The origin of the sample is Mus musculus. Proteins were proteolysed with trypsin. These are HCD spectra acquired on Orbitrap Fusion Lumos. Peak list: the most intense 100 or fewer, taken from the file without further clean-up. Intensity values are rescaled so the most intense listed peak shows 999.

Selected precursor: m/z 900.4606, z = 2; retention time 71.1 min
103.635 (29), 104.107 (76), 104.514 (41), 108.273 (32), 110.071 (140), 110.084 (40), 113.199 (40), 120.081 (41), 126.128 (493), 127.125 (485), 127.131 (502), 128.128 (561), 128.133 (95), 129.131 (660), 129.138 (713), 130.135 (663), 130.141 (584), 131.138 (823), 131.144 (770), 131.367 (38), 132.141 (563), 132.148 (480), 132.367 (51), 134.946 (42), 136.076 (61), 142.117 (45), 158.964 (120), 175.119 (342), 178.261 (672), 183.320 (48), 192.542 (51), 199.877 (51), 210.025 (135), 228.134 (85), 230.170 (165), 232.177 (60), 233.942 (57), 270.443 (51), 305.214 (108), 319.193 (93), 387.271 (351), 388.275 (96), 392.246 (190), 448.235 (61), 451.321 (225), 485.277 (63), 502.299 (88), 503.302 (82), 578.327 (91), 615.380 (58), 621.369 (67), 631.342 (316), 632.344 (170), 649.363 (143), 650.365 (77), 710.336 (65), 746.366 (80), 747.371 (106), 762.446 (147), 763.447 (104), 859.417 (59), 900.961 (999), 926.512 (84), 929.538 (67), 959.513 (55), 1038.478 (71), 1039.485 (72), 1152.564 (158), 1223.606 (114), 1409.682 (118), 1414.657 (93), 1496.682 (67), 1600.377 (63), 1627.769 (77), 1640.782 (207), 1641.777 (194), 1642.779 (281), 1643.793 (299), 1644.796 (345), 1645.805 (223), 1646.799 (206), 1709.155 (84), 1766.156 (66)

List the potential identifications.
[TMTpro]-SWALYEDEDVIR - 99%

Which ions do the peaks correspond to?
126.128 = reporter, 127.125 = reporter, 127.131 = reporter, 128.128 = reporter, 128.133 = reporter, 129.131 = reporter, 129.138 = reporter, 130.135 = reporter, 130.141 = reporter, 131.138 = reporter, 131.144 = reporter, 132.141 = reporter, 132.148 = reporter, 136.076 = Imm-Y, 175.119 = y1, 305.214 = whole tag, 387.271 = y3, 388.275 = y3+i, 392.246 = b1, 485.277 = y4-NH3, 502.299 = y4, 578.327 = b2, 621.369 = a3, 631.342 = y5, 632.344 = y5+i, 649.363 = b3, 650.365 = b3+i, 746.366 = y6, 762.446 = b4, 763.447 = b4+i, 1038.478 = y8, 1039.485 = y8+i